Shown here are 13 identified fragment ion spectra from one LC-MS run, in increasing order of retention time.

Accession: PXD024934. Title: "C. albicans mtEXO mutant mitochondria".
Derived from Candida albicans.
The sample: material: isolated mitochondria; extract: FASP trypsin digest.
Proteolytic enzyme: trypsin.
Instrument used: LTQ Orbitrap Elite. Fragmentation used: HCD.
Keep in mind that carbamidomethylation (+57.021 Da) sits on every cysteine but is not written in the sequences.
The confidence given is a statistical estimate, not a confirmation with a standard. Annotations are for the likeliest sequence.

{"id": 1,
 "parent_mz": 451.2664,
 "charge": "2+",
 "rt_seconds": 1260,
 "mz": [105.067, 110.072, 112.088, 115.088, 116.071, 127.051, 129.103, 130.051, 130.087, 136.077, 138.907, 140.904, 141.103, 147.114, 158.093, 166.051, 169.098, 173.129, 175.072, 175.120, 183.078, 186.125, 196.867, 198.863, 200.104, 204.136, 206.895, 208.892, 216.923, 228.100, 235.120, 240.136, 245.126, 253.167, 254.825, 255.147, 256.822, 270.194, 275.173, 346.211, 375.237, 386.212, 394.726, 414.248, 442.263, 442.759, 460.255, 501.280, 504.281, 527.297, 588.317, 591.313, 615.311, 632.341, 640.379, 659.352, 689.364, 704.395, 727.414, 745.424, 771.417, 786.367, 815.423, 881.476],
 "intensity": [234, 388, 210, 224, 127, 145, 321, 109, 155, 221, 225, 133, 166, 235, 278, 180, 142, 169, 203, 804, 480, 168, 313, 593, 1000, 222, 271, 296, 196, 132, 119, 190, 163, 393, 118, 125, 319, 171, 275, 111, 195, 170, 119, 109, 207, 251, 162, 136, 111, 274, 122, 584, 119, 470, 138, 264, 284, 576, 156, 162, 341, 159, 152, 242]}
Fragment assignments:
175.120 → y1
375.237 → y3
504.281 → y4
632.341 → y5
394.726 → y6^2+
270.194 → b2
527.297 → b4
640.379 → b5
727.414 → b6
158.093 → y1-17
245.126 → y2-17
615.311 → y5-17
771.417 → y6-17
386.212 → y6-17^2+
253.167 → b2-17
255.147 → b4-18^2+
442.263 → precursor-18^2+
112.088 → immonium R-17
Sequence: IRQELSR
How sure: 0.99
Lower-ranked matches: -
Formula: C37H68N14O12
Cleavages seen: 6 of 6
Observed mass: 900.518 Da
Probably co-isolated: AQLGSTAAGK (2+), giving y1 147.114, b2 200.104, y2 204.136, y3 275.173, y4 346.211, y7 591.313, y8 704.395

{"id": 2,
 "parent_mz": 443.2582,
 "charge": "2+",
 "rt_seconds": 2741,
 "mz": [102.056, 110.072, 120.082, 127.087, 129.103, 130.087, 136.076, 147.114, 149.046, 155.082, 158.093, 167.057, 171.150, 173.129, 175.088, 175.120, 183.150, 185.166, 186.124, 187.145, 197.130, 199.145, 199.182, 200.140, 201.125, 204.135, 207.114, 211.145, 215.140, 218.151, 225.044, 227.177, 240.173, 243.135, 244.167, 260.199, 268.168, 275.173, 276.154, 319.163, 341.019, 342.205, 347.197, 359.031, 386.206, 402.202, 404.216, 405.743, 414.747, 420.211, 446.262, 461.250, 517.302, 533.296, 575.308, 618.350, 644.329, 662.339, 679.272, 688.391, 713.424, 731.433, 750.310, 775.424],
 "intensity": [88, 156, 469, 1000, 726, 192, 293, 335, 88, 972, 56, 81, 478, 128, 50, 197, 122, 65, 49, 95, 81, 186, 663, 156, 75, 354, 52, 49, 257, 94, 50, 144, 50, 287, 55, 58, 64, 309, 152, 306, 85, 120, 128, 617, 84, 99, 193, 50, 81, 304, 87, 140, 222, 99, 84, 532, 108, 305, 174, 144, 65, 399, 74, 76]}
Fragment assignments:
147.114 → y1
218.151 → y2
275.173 → y3
404.216 → y4
517.302 → y5
618.350 → y6
731.433 → y7
414.747 → y8^2+
155.082 → b2
268.168 → b3
129.103 → y1-18
130.087 → y1-17
200.140 → y2-18
201.125 → y2-17
386.206 → y4-18
713.424 → y7-18
405.743 → y8-18^2+
127.087 → a2
240.173 → a3
102.056 → immonium E
Sequence: GPLTLEGAK
How sure: 0.99
Lower-ranked matches: -
Formula: C39H68N10O13
Cleavages seen: 8 of 8
Organism: Candida albicans
Observed mass: 884.502 Da
Probably co-isolated: VVIEVAKE (2+), giving b2 199.145, y3 347.197, y4 446.262, y5 575.308, y6 688.391

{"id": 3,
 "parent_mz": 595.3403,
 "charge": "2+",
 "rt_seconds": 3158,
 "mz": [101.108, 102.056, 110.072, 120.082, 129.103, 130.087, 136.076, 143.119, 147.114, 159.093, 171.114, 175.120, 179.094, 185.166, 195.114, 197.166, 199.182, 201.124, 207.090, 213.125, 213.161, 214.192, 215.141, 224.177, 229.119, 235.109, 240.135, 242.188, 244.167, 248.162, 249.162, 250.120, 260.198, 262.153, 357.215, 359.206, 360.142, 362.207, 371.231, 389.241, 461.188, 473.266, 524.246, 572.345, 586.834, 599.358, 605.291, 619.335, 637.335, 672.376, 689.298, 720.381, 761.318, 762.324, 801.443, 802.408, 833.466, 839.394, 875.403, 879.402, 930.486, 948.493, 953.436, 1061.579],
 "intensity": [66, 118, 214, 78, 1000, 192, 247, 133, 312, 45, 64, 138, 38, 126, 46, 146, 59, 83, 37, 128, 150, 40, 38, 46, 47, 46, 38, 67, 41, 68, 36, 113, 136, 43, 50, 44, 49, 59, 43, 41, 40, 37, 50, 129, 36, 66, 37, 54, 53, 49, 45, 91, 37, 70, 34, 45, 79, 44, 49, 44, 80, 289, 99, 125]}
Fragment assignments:
147.114 → y1
260.198 → y2
389.241 → y3
619.335 → y5
720.381 → y6
833.466 → y7
948.493 → y8
1061.579 → y9
242.188 → b2
357.215 → b3
801.443 → b7
930.486 → b8
129.103 → y1-18
130.087 → y1-17
371.231 → y3-18
224.177 → b2-18
101.108 → a1
214.192 → a2
360.142 → int TEE
461.188 → int TTEE
102.056 → immonium E
Sequence: KIDLTTEEIK
How sure: 0.99
Lower-ranked matches: -
Formula: C52H92N12O19
Cleavages seen: 8 of 9
Organism: Candida albicans
Observed mass: 1188.666 Da

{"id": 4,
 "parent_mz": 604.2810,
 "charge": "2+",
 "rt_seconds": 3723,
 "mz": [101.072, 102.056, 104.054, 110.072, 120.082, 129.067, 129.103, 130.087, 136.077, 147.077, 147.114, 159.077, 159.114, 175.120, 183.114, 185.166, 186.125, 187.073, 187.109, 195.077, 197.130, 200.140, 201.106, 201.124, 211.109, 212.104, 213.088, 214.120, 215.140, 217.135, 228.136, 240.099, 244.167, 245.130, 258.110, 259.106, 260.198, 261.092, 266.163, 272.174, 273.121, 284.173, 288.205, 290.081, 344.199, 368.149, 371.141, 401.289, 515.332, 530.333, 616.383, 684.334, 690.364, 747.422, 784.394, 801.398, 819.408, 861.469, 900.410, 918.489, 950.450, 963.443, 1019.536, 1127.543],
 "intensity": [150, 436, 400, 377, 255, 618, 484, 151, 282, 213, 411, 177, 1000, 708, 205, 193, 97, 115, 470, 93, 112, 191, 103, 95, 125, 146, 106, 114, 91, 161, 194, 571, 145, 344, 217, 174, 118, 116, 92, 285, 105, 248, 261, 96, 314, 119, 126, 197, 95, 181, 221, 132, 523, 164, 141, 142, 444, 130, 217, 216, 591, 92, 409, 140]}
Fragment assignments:
175.120 → y1
288.205 → y2
401.289 → y3
530.333 → y4
690.364 → y5
819.408 → y6
950.450 → y7
258.110 → b2
801.398 → y6-18
240.099 → b2-18
371.141 → b3-18
102.056 → a1
101.072 → immonium Q
104.054 → immonium M
Sequence: EQMECELIR
How sure: 0.99
Lower-ranked matches: -
Formula: C48H82N14O18S2
Cleavages seen: 7 of 8
Organism: Candida albicans
Observed mass: 1206.547 Da

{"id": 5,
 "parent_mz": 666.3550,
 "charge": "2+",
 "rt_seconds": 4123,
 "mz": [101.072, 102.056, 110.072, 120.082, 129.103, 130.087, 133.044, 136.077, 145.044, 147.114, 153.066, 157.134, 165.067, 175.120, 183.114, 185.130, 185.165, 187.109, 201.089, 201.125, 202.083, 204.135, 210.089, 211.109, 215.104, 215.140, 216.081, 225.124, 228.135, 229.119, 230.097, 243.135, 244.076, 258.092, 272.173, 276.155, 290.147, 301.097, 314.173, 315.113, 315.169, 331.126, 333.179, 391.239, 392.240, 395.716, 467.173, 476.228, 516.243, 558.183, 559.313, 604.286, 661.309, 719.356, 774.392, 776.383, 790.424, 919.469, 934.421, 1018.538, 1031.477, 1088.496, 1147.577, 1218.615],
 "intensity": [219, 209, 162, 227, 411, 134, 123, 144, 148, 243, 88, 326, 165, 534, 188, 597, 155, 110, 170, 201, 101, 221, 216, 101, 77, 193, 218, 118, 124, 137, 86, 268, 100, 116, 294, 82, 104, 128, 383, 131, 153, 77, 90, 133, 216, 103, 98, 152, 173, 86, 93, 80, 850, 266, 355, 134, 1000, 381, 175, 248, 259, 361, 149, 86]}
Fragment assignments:
175.120 → y1
790.424 → y6
395.716 → y6^2+
919.469 → y7
1018.538 → y8
1147.577 → y9
1218.615 → y10
185.130 → b2
314.173 → b3
157.134 → a2
101.072 → immonium Q
102.056 → immonium E
136.077 → immonium Y
Sequence: LAEVEPNQYIR
How sure: 0.99
Lower-ranked matches: -
Formula: C59H94N16O19
Cleavages seen: 6 of 10
Organism: Candida albicans
Observed mass: 1330.695 Da

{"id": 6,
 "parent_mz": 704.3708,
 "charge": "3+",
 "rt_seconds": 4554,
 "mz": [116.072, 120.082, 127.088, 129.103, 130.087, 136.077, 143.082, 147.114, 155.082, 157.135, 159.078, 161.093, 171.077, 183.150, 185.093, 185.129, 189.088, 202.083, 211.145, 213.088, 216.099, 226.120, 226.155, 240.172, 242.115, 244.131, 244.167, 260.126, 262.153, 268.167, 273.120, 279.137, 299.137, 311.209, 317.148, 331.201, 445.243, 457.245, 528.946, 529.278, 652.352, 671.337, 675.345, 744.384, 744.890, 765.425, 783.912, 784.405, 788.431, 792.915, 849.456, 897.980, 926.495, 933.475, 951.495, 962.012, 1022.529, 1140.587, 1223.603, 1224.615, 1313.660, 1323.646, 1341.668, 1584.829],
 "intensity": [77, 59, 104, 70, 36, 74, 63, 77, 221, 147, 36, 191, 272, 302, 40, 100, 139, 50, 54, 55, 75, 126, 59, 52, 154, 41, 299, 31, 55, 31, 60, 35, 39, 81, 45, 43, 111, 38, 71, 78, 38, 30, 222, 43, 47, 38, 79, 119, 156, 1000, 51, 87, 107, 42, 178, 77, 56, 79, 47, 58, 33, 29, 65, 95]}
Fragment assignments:
147.114 → y1
244.167 → y2
331.201 → y3
445.243 → y4
933.475 → y8
744.384 → y13^2+
1584.829 → y14
792.915 → y14^2+
849.456 → y15^2+
897.980 → y16^2+
926.495 → y17^2+
962.012 → y18^2+
189.088 → b2
260.126 → b3
317.148 → b4
1022.529 → b11
129.103 → y1-18
130.087 → y1-17
226.155 → y2-18
783.912 → y14-18^2+
784.405 → y14-17^2+
171.077 → b2-18
242.115 → b3-18
299.137 → b4-18
161.093 → a2
127.088 → int GP-28
155.082 → int GP
159.078 → int SA
183.150 → int PI-28
185.093 → int SP
202.083 → int NS
211.145 → int PI
216.099 → int SAG
226.120 → int AGP
268.167 → int GPI
652.352 → int PGNNLR
136.077 → immonium Y
744.890 → y13^2+ iso1
Sequence: TSAGPIPGNNLRPYLDNSPK
How sure: 0.99
Lower-ranked matches: -
Formula: C92H147N27O30
Cleavages seen: 12 of 19
Organism: Candida albicans
Observed mass: 2110.091 Da
Probably co-isolated: ALSNAYIGNLESR (2+), giving b2 185.129, y2 262.153, b5 457.245, y6 675.345, y7 788.431, y8 951.495, y11 1223.603

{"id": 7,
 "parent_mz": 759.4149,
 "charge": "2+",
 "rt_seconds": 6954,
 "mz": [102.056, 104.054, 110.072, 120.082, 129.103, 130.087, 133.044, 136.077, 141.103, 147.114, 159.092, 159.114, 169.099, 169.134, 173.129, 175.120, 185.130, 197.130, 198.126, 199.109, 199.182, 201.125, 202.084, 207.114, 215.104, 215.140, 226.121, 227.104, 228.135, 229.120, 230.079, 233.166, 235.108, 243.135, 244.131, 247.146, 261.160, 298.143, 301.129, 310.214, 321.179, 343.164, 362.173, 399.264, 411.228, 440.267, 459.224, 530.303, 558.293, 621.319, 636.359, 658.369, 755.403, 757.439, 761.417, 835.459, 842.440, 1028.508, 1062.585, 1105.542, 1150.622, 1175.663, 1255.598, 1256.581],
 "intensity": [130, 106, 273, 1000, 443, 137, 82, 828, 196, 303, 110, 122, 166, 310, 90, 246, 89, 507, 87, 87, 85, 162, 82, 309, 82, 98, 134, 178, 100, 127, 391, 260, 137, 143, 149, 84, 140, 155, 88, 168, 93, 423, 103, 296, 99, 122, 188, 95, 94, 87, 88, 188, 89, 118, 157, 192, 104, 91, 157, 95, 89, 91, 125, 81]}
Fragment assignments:
147.114 → y1
321.179 → y3
636.359 → y6
835.459 → y8
1062.585 → y10
1175.663 → y11
230.079 → b2
343.164 → b3
129.103 → y1-18
130.087 → y1-17
202.084 → a2
Sequence: NDLLNIAQTTLSSK
How sure: 0.99
Lower-ranked matches: -
Formula: C64H112N18O24
Cleavages seen: 7 of 13
Organism: Candida albicans
Observed mass: 1516.815 Da

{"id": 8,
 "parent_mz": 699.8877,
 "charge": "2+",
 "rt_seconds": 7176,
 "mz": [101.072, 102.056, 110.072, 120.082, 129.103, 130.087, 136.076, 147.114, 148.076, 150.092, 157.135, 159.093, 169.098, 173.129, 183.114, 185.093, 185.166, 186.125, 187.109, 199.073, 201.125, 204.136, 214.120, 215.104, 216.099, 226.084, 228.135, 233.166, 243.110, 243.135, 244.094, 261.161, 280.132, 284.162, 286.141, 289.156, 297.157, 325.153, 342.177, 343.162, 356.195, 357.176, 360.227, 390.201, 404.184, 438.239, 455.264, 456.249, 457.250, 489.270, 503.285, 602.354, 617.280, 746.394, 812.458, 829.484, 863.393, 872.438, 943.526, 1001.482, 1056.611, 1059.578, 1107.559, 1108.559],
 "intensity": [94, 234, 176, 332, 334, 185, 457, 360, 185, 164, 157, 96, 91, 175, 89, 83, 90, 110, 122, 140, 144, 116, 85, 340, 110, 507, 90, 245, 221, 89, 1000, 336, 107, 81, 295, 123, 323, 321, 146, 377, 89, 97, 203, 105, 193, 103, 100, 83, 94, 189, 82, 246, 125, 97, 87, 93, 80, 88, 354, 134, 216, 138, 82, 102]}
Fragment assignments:
147.114 → y1
360.227 → y3
489.270 → y4
602.354 → y5
829.484 → y7
943.526 → y8
1056.611 → y9
244.094 → b2
343.162 → b3
456.249 → b4
129.103 → y1-18
130.087 → y1-17
812.458 → y7-17
226.084 → b2-18
325.153 → b3-18
438.239 → b4-18
102.056 → a1
216.099 → a2
342.177 → int NQV
356.195 → int LNQ
455.264 → int VLNQ
101.072 → immonium Q
Sequence: ENVLNQVLENVK
How sure: 0.99
Lower-ranked matches: -
Formula: C60H103N17O21
Cleavages seen: 8 of 11
Organism: Candida albicans
Observed mass: 1397.761 Da

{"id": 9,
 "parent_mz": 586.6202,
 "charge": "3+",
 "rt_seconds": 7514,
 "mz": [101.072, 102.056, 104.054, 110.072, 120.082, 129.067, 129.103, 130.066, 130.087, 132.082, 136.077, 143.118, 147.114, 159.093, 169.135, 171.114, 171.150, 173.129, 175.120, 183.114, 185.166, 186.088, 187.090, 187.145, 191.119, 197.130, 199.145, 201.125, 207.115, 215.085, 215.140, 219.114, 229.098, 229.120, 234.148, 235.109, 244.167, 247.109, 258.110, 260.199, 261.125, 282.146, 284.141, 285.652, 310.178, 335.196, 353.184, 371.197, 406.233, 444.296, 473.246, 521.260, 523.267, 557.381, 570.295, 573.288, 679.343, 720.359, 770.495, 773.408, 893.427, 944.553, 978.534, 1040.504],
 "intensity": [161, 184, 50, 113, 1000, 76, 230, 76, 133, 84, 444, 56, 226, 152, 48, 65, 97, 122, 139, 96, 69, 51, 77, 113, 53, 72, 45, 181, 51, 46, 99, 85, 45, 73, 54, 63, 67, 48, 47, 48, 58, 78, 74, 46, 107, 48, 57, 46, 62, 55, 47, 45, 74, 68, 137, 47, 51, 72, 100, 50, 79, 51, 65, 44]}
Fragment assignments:
147.114 → y1
310.178 → y2
473.246 → y3
570.295 → y4
285.652 → y4^2+
197.130 → b2
129.103 → y1-18
130.087 → y1-17
169.135 → a2
101.072 → immonium Q
102.056 → immonium E
120.082 → immonium F
136.077 → immonium Y
159.093 → immonium W
Sequence: VPWWFEGGQTPYYK
How sure: 0.90
Lower-ranked matches: -
Formula: C88H112N18O21
Cleavages seen: 5 of 13
Organism: Candida albicans
Observed mass: 1756.839 Da

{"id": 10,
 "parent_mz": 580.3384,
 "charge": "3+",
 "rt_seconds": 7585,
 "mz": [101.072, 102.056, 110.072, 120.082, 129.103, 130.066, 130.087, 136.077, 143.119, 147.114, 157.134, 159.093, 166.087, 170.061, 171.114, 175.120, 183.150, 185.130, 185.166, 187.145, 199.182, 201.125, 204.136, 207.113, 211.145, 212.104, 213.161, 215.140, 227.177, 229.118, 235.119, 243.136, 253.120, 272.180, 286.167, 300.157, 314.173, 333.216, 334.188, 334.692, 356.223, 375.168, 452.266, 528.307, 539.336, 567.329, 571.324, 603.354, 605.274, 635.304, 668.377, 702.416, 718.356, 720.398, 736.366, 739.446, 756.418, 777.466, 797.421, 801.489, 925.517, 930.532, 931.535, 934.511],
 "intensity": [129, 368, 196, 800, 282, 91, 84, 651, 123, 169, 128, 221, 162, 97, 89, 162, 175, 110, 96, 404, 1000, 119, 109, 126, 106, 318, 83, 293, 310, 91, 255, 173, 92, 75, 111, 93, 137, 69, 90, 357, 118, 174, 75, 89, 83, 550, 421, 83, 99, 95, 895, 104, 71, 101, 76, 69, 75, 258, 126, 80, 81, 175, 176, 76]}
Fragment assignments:
147.114 → y1
333.216 → y3
567.329 → y5
777.466 → y7
227.177 → b2
129.103 → y1-18
130.087 → y1-17
452.266 → y4-18
199.182 → a2
334.188 → int PHV
375.168 → int PNY
736.366 → int PNYFTL
110.072 → immonium H
120.082 → immonium F
136.077 → immonium Y
Sequence: LIPNYFTLPIPHVSK
How sure: 0.90
Lower-ranked matches: -
Formula: C85H131N19O20
Cleavages seen: 5 of 14
Organism: Candida albicans
Observed mass: 1737.993 Da
Probably co-isolated: LIEVVSDLLR (2+), giving y1 175.120, b3 356.223, y5 603.354, y6 702.416, b7 756.418, y7 801.489, y8 930.532

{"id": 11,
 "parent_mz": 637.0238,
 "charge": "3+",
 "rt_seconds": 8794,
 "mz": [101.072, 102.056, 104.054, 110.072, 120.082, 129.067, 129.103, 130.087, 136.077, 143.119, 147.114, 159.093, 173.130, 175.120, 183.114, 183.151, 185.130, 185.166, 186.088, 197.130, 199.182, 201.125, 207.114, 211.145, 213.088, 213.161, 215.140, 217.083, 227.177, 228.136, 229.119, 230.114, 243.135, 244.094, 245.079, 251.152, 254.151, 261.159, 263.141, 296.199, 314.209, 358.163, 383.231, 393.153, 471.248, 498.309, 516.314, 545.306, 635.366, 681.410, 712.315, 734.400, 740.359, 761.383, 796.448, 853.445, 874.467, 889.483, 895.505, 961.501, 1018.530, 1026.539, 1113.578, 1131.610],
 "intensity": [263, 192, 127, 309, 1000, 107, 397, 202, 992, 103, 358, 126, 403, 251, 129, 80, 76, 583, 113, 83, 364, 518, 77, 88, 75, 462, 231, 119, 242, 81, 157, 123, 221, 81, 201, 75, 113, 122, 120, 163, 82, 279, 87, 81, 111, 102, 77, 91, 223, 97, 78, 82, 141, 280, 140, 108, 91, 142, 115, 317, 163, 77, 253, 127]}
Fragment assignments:
147.114 → y1
261.159 → y2
681.410 → y6
895.505 → y8
1026.539 → y9
1113.578 → y10
213.161 → b2
129.103 → y1-18
130.087 → y1-17
185.166 → a2
358.163 → int IDE
471.248 → int IIDE
102.056 → immonium E
104.054 → immonium M
110.072 → immonium H
Sequence: VLIIDEISMVDGHLLNK
How sure: 0.90
Lower-ranked matches: -
Formula: C85H145N21O26S
Cleavages seen: 7 of 16
Organism: Candida albicans
Observed mass: 1908.050 Da
Probably co-isolated: LSISISEAEVAR (2+), giving y1 175.120, b2 201.125, b3 314.209, y5 545.306, y7 761.383, y8 874.467, y9 961.501

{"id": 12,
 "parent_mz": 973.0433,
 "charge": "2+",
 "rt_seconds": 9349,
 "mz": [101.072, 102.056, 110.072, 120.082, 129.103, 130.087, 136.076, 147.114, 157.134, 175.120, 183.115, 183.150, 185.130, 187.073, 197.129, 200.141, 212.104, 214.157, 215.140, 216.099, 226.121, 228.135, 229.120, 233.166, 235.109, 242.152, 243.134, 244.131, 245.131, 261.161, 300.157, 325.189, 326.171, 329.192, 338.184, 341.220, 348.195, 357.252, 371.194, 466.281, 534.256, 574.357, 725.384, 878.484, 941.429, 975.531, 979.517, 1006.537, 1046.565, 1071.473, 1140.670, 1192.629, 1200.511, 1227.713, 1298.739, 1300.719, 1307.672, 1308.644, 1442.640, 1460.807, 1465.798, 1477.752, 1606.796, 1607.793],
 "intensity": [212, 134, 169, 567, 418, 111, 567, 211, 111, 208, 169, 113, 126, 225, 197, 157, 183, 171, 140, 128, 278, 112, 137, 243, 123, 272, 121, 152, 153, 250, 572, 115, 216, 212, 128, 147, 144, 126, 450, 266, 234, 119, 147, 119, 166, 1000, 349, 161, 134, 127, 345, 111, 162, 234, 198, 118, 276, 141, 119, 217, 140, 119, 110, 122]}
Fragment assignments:
147.114 → y1
574.357 → y6
1140.670 → y12
1227.713 → y13
1298.739 → y14
187.073 → b2
300.157 → b3
371.194 → b4
534.256 → b5
129.103 → y1-18
130.087 → y1-17
242.152 → int VAA
326.171 → int PEV
341.220 → int VVAA
348.195 → int LAY
102.056 → immonium E
136.076 → immonium Y
Sequence: DALAYLASPEVVAASAVLGK
How sure: 0.90
Lower-ranked matches: -
Formula: C88H145N21O28
Cleavages seen: 9 of 19
Organism: Candida albicans
Observed mass: 1944.072 Da

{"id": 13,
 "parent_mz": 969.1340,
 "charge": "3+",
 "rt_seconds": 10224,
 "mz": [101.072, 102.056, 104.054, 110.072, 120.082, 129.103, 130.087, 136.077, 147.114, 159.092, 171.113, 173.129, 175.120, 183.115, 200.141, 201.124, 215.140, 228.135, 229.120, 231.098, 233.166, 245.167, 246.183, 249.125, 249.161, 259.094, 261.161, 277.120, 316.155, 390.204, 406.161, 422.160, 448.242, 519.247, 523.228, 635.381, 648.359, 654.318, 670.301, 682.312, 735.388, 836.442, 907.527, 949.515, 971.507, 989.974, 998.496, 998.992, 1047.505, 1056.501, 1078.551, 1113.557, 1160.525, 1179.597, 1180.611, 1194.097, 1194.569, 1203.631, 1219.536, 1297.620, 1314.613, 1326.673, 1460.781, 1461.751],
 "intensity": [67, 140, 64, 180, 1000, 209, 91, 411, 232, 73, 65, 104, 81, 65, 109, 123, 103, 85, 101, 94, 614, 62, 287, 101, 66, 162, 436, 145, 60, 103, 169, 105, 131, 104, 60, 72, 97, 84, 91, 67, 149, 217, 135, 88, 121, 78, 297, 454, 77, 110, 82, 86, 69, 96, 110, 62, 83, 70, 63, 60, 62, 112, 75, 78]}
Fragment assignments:
147.114 → y1
246.183 → y2
448.242 → y4
648.359 → y6
735.388 → y7
836.442 → y8
949.515 → y9
1078.551 → y10
1326.673 → y12
998.496 → y18^2+
1194.097 → y21^2+
261.161 → b2
390.204 → b3
519.247 → b4
682.312 → b5
129.103 → y1-18
130.087 → y1-17
989.974 → y18-17^2+
1047.505 → y19-17^2+
1314.613 → y23-17^2+
233.166 → a2
654.318 → a5
173.129 → int SI-28
183.115 → int SI-18
201.124 → int SI
215.140 → int IT
229.120 → int LD
231.098 → int TE
249.125 → int FT
259.094 → int EE
277.120 → int FE
406.161 → int FEE
422.160 → int EEY
523.228 → int PSSHN
670.301 → int PSSHNF
102.056 → immonium E
110.072 → immonium H
120.082 → immonium F
136.077 → immonium Y
998.992 → y18^2+ iso1
Sequence: IFEEYLDPSSHNFFTEITSSISDVK
How sure: 0.99
Lower-ranked matches: -
Formula: C132H193N29O45
Cleavages seen: 14 of 24
Organism: Candida albicans
Observed mass: 2904.380 Da